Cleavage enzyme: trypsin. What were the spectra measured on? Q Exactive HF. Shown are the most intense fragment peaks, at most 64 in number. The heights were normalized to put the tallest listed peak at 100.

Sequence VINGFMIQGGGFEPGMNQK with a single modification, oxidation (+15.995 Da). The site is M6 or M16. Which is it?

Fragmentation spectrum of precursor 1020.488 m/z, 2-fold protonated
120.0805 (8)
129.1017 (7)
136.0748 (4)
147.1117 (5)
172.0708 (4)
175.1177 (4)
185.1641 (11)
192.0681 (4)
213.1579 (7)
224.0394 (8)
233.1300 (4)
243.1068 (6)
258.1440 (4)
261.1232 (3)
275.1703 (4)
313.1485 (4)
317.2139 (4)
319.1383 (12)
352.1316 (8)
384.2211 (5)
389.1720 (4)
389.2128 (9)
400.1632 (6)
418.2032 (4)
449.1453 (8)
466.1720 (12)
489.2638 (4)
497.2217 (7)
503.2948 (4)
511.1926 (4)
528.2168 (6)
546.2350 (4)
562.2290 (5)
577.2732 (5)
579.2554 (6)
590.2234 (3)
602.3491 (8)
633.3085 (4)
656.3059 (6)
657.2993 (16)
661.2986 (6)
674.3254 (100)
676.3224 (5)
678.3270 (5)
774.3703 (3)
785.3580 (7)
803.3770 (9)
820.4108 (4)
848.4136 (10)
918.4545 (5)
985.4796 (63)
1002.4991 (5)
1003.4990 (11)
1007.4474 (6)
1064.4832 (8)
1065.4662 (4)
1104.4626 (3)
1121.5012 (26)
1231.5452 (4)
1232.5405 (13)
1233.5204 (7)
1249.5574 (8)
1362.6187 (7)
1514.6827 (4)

Checked against y6 at 674.3254, y7 at 803.3770 and y11 at 1121.5012: M6 fits, no fit for M16. The site is M6, that is, VINGFM[Oxidation]IQGGGFEPGMNQK.

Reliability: secure, 99%
Identified fragments: y1 at 147.1117, y2 at 275.1703, y3 at 389.2128, y5 at 577.2732, y6 at 674.3254, y7 at 803.3770, y9 at 1007.4474, y10 at 1064.4832, y11 at 1121.5012, y12 at 1249.5574, b2 at 213.1579, b4 at 384.2211, b6 at 678.3270, y1-H2O at 129.1017, y2-NH3 at 258.1440, y6-NH3 at 657.2993, y7-H2O at 785.3580, y11-NH3 at 1104.4626, y12-H2O at 1231.5452, y12-NH3 at 1232.5405, b6-NH3 at 661.2986, b7-NH3 at 774.3703, a2 at 185.1641, internal-NG at 172.0708, internal-M[Oxidation]I-CO at 233.1300, internal-NQ at 243.1068, internal-M[Oxidation]I at 261.1232, internal-NGF at 319.1383, internal-GFM[Oxidation] at 352.1316, internal-PGMN at 400.1632, internal-NGFM[Oxidation] at 466.1720, imm. F at 120.0805